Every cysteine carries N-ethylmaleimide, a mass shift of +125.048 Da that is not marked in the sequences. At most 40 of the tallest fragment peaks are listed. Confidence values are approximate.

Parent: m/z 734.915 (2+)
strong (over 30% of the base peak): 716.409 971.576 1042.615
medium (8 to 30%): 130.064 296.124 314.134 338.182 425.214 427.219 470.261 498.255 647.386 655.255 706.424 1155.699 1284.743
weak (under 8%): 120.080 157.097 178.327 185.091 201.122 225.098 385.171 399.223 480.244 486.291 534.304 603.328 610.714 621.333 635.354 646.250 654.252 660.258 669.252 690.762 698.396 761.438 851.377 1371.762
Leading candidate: PSELAPLSTLELAK, 0.90
Modified residues: none
Elemental formula: C66H113N15O22
Calculated mass: 1467.8185 Da
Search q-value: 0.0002
Precursor neutral mass: 1467.815 Da
Marked peaks: y7+ (761.438), y9+ (971.576), y9++ (486.291), y10+ (1042.615), y11+ (1155.699), y12+ (1284.743), y13+ (1371.762), b2+ (185.091), b3+ (314.134), b4+ (427.219), b5+ (498.255), y2-NH3+ (201.122), b3-H2O+ (296.124), b5-H2O+ (480.244), a2+ (157.097), a4+ (399.223), a5+ (470.261)

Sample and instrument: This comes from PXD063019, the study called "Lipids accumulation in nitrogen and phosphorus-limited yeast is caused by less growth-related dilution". Species listed for the study: Yarrowia lipolytica and Rhodotorula toruloides. Recorded for this sample: strain: IFO0880; material: cells; method: label-free data-dependent acquisition, Orbitrap Fusion Lumos. Enzyme: trypsin. The method of fragmentation was HCD.